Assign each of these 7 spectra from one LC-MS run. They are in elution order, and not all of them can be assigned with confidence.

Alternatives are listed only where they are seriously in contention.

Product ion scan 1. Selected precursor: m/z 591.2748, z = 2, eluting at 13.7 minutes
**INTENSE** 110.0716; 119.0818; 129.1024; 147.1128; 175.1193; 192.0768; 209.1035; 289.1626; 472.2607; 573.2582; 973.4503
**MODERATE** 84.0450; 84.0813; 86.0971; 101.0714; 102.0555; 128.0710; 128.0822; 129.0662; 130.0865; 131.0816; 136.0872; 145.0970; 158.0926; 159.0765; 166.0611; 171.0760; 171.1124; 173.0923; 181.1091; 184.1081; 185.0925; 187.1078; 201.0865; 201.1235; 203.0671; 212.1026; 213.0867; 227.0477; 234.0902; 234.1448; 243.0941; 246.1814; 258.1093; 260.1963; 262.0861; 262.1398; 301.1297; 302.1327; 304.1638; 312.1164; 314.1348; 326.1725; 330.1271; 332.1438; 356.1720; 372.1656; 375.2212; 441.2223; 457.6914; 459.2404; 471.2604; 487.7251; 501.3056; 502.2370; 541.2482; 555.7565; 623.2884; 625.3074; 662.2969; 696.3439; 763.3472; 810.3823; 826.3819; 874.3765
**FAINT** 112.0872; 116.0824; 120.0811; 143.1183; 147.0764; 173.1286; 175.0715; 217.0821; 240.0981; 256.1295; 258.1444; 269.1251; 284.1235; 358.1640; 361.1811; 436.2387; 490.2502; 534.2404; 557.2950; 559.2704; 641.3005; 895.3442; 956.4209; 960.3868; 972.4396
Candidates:
* AHFNAP(+15.99)SHER, low
Peak labels: 175.1193 = y(1), 304.1638 = y(2), 441.2223 = y(3), 641.3005 = y(5), 826.3819 = y(7), 973.4503 = y(8), 555.7565 = y(9)++, 209.1035 = b(2), 356.1720 = b(3), 541.2482 = b(5), 158.0926 = y(1)-NH3, 623.2884 = y(5)-H2O, 956.4209 = y(8)-NH3, 181.1091 = a(2), 84.0450 = imm. E-H2O, 102.0555 = imm. E, 110.0716 = imm. H, 112.0872 = imm. R-NH3, 120.0811 = imm. F

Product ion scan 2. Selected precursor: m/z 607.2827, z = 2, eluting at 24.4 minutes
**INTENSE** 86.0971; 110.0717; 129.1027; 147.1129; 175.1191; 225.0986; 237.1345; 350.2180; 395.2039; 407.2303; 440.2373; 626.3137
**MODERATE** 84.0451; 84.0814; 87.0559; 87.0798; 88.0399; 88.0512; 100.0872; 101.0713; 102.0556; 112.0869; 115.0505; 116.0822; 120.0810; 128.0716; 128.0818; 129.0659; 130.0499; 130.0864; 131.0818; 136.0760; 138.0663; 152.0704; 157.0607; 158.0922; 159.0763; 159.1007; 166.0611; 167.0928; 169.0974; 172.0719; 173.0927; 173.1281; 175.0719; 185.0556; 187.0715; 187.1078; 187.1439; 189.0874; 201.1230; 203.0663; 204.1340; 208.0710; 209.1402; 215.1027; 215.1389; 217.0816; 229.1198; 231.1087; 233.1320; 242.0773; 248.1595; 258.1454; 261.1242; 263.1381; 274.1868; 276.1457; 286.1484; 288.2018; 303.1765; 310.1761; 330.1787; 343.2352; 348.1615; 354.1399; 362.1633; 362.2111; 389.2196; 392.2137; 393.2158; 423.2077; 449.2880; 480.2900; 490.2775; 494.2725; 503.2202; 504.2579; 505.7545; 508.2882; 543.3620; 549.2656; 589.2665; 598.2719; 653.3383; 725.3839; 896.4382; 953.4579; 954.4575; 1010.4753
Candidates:
* DSGGGNVWHQR via the M+1 peak, high
Peak labels: 175.1191 = y(1), 303.1765 = y(2), 440.2373 = y(3), 626.3137 = y(4), 725.3839 = y(5), 896.4382 = y(7), 953.4579 = y(8), 1010.4753 = y(9), 505.7545 = y(9)++, 549.2656 = y(10)++, 203.0663 = b(2), 158.0922 = y(1)-NH3, 286.1484 = y(2)-NH3, 423.2077 = y(3)-NH3, 185.0556 = b(2)-H2O, 242.0773 = b(3)-H2O, 88.0399 = a(1), 175.0719 = a(2), 598.2719 = prec-NH3++, 172.0719 = int GGG, 84.0451 = imm. Q-NH3, 87.0559 = imm. N, 101.0713 = imm. Q, 110.0717 = imm. H, 112.0869 = imm. R-NH3, 954.4575 = y(8) 13C

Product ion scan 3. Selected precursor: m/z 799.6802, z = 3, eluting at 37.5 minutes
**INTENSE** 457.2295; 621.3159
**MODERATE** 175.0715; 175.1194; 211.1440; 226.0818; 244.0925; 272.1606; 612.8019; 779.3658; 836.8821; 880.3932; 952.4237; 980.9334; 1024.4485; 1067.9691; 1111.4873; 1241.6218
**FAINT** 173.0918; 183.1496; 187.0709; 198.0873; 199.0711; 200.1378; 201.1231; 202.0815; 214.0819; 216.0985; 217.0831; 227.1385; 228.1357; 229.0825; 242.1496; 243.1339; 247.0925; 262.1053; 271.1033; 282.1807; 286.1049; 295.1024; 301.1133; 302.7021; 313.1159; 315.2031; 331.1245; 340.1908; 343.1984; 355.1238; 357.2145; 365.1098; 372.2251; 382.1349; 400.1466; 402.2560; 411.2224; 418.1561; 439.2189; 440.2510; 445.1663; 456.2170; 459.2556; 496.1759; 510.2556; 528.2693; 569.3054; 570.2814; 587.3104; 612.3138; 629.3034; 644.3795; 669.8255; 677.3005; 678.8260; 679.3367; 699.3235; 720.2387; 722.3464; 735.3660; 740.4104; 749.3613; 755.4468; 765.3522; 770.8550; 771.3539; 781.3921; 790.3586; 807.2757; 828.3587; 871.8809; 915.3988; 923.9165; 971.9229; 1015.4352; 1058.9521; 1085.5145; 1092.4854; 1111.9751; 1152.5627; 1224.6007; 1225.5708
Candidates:
* SSSSSGGSSDNSDPGNAEEIEARR via the M+1 peak, high
Peak labels: 175.1194 = y(1), 402.2560 = y(3), 644.3795 = y(5), 1241.6218 = y(11), 621.3159 = y(11)++, 678.8260 = y(12)++, 722.3464 = y(13)++, 779.3658 = y(14)++, 836.8821 = y(15)++, 880.3932 = y(16)++, 923.9165 = y(17)++, 952.4237 = y(18)++, 980.9334 = y(19)++, 1024.4485 = y(20)++, 1067.9691 = y(21)++, 1111.4873 = y(22)++, 175.0715 = b(2), 262.1053 = b(3), 1224.6007 = y(11)-NH3, 612.3138 = y(11)-H2O++, 612.8019 = y(11)-NH3++, 669.8255 = y(12)-H2O++, 770.8550 = y(14)-NH3++, 828.3587 = y(15)-NH3++, 871.8809 = y(16)-NH3++, 915.3988 = y(17)-NH3++, 971.9229 = y(19)-H2O++, 1015.4352 = y(20)-H2O++, 1058.9521 = y(21)-H2O++, 244.0925 = b(3)-H2O, 331.1245 = b(4)-H2O, 418.1561 = b(5)-H2O, 202.0815 = int NS, 243.1339 = int EI, 771.3539 = y(14)-NH3++ 13C

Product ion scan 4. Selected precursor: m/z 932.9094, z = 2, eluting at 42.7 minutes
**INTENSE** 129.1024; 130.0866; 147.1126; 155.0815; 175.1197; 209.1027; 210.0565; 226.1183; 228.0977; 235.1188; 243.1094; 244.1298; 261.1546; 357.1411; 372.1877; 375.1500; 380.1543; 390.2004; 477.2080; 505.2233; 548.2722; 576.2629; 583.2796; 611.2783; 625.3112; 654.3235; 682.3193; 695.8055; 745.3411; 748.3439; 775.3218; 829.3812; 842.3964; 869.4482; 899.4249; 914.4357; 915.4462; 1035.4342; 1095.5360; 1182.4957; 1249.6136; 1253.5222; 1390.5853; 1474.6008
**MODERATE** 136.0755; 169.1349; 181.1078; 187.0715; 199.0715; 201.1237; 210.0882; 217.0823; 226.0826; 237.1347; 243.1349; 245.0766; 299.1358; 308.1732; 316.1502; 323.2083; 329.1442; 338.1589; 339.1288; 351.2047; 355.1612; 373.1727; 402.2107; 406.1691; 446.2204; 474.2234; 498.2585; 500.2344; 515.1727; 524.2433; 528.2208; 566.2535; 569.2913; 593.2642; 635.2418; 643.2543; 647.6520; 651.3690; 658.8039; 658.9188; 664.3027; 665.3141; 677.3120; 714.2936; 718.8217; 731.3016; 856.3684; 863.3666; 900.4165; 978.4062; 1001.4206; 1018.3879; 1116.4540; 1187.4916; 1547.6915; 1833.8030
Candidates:
* ASSEVHAFGDDATADENK via the M+1 peak, high
Peak labels: 147.1126 = y(1), 261.1546 = y(2), 390.2004 = y(3), 505.2233 = y(4), 576.2629 = y(5), 677.3120 = y(6), 748.3439 = y(7), 863.3666 = y(8), 978.4062 = y(9), 1035.4342 = y(10), 1182.4957 = y(11), 1253.5222 = y(12), 1390.5853 = y(13), 695.8055 = y(13)++, 745.3411 = y(14)++, 375.1500 = b(4), 474.2234 = b(5), 611.2783 = b(6), 682.3193 = b(7), 829.3812 = b(8), 1001.4206 = b(10), 1116.4540 = b(11), 1187.4916 = b(12), 1474.6008 = b(15), 129.1024 = y(1)-H2O, 130.0866 = y(1)-NH3, 244.1298 = y(2)-NH3, 372.1877 = y(3)-H2O, 373.1727 = y(3)-NH3, 1018.3879 = y(10)-NH3, 228.0977 = b(3)-H2O, 357.1411 = b(4)-H2O, 593.2642 = b(6)-H2O, 664.3027 = b(7)-H2O, 446.2204 = a(5), 583.2796 = a(6), 654.3235 = a(7), 308.1732 = int VHA, 316.1502 = int SEV

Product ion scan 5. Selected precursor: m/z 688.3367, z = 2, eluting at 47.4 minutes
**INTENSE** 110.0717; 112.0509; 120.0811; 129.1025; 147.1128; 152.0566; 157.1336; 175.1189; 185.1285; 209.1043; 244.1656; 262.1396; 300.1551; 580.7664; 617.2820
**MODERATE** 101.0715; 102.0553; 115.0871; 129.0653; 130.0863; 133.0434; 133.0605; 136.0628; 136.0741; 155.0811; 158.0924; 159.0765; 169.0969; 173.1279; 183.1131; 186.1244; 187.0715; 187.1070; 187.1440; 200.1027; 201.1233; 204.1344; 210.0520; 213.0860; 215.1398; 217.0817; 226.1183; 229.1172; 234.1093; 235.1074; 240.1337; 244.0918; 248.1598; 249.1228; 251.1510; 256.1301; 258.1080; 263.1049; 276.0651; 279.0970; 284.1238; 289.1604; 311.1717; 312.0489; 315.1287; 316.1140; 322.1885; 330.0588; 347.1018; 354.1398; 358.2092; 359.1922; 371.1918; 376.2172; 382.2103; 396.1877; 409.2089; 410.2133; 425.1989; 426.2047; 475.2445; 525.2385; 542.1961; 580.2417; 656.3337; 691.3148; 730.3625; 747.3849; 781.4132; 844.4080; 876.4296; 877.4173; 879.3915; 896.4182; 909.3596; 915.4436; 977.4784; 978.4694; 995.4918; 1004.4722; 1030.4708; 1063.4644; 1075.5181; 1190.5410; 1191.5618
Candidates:
* AIDAQEEEIQTK via the M+1 peak, fairly high
Peak labels: 147.1128 = y(1), 248.1598 = y(2), 376.2172 = y(3), 747.3849 = y(6), 876.4296 = y(7), 1075.5181 = y(9), 1190.5410 = y(10), 185.1285 = b(2), 300.1551 = b(3), 371.1918 = b(4), 129.1025 = y(1)-H2O, 130.0863 = y(1)-NH3, 358.2092 = y(3)-H2O, 359.1922 = y(3)-NH3, 730.3625 = y(6)-NH3, 157.1336 = a(2), 315.1287 = int DAQ, 101.0715 = imm. Q, 102.0553 = imm. E

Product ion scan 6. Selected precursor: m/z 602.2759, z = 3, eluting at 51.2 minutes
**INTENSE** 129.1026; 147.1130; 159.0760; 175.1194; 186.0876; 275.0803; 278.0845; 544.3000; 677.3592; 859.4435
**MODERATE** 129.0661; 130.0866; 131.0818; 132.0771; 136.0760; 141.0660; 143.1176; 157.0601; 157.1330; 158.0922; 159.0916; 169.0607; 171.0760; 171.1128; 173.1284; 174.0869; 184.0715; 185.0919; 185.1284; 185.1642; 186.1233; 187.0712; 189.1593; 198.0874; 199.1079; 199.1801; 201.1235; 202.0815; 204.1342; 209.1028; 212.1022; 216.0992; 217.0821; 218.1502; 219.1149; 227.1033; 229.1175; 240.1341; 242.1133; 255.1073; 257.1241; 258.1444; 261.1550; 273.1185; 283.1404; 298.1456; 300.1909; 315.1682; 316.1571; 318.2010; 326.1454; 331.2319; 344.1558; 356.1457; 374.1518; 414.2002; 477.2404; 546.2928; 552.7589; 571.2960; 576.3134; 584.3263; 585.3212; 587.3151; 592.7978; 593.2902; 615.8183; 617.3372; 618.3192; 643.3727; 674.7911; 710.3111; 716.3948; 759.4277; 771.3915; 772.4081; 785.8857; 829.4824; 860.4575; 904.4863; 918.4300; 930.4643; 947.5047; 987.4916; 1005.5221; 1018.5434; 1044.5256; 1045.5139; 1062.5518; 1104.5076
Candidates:
* NSLAAN(+0.98)EWGNEEREGK, fairly high
Peak labels: 147.1130 = y(1), 204.1342 = y(2), 618.3192 = y(5), 918.4300 = y(8), 1104.5076 = y(9), 552.7589 = y(9)++, 674.7911 = y(11)++, 710.3111 = y(12)++, 202.0815 = b(2), 315.1682 = b(3), 129.1026 = y(1)-H2O, 130.0866 = y(1)-NH3, 186.1233 = y(2)-H2O, 184.0715 = b(2)-H2O, 174.0869 = a(2), 159.0916 = imm. W

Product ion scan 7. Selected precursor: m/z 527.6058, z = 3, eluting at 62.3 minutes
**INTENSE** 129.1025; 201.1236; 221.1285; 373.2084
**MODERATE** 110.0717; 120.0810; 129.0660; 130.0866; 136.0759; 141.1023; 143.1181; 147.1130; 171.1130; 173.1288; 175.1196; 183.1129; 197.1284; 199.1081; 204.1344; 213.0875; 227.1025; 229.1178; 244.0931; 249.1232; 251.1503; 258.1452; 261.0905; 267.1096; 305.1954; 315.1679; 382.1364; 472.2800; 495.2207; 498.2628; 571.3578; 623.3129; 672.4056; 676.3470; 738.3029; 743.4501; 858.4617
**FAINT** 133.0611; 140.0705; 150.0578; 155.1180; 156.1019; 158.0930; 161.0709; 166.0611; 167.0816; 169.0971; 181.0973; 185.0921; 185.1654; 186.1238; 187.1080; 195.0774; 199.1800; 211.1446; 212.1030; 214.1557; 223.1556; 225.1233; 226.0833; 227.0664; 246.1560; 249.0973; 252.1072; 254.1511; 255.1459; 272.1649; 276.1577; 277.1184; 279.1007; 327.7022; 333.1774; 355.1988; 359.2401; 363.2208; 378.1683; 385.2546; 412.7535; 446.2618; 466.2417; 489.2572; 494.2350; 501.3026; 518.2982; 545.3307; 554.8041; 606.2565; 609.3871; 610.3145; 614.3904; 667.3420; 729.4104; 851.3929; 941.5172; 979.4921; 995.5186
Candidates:
* DLDQIHEDLKPEK via the M+1 peak, high
Peak labels: 147.1130 = y(1), 276.1577 = y(2), 373.2084 = y(3), 187.1080 = y(3)++, 501.3026 = y(4), 614.3904 = y(5), 729.4104 = y(6), 858.4617 = y(7), 995.5186 = y(8), 498.2628 = y(8)++, 554.8041 = y(9)++, 676.3470 = y(11)++, 229.1178 = b(2), 851.3929 = b(7), 129.1025 = y(1)-H2O, 130.0866 = y(1)-NH3, 258.1452 = y(2)-H2O, 355.1988 = y(3)-H2O, 489.2572 = y(8)-H2O++, 610.3145 = y(10)-NH3++, 667.3420 = y(11)-H2O++, 201.1236 = a(2), 382.1364 = int HED, 494.2350 = int DQIH, 495.2207 = int IHED, 110.0717 = imm. H

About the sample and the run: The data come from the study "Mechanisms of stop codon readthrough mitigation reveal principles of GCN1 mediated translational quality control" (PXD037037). The study's record names Caenorhabditis elegans and Homo sapiens. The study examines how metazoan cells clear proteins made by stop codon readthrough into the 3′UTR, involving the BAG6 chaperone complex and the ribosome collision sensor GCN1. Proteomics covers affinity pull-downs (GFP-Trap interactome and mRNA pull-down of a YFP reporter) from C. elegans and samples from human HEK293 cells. Protease for the digest: trypsin. Fragmentation by HCD; spectra measured on Q Exactive HF.